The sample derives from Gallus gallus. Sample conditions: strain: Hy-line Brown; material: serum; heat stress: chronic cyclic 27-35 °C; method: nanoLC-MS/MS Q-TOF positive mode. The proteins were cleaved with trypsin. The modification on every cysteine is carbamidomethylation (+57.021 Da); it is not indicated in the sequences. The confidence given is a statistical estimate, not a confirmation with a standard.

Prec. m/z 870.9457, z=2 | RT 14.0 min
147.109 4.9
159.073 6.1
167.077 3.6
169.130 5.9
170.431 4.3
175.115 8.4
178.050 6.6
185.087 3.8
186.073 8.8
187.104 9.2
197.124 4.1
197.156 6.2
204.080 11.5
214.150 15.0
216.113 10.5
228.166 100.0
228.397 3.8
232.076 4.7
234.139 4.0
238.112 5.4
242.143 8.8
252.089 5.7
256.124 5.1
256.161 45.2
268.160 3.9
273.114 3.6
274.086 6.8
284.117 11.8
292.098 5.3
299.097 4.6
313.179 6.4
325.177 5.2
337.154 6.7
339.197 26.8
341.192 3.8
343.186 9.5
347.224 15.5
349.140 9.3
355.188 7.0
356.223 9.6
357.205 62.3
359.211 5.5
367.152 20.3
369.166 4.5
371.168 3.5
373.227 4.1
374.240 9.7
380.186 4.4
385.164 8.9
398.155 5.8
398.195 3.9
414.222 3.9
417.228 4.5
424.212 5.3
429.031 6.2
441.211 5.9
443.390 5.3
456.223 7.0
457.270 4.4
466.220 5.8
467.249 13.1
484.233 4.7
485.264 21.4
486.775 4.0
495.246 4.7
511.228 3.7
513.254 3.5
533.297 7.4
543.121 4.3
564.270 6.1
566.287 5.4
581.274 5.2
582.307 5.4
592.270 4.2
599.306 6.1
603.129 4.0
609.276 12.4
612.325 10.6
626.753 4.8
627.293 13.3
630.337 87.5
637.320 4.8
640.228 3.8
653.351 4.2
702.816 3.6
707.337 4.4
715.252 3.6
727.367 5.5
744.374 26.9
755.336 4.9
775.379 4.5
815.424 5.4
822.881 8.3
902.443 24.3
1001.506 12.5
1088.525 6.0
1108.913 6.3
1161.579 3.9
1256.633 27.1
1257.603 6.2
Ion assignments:
y(1)	147.109
int. AS	159.073
int. SV	187.104
a(3)	228.166
int. PAS-H2O	238.112
int. PAS	256.124
b(3)	256.161
int. SAN	273.114
int. PGE	284.117
b(4)-H2O	339.197
y(3)	347.224
int. PASV	355.188
b(4)	357.205
int. PGET	385.164
int. NPGE	398.155
int. TQPA	398.195
int. ALTQ	414.222
a(5)	457.270
b(5)-H2O	467.249
int. PGETV	484.233
b(5)	485.264
int. PASVSA	513.254
y(5)	533.297
b(6)	582.307
y(6)-H2O	612.325
y(6)	630.337
b(7)	653.351
y(7)-NH3	727.367
y(7)	744.374
y(8)	815.424
y(9)	902.443
y(10)	1001.506
y(11)	1088.525
y(13)	1256.633
Call: AALTQPASVSANPGETVK
Posterior probability: 0.99
Other contenders: none in contention
Modifications: none | Neutral mass: 1739.877 Da | Stretches of unproven order: A1-L3, G14-E15, T16-V17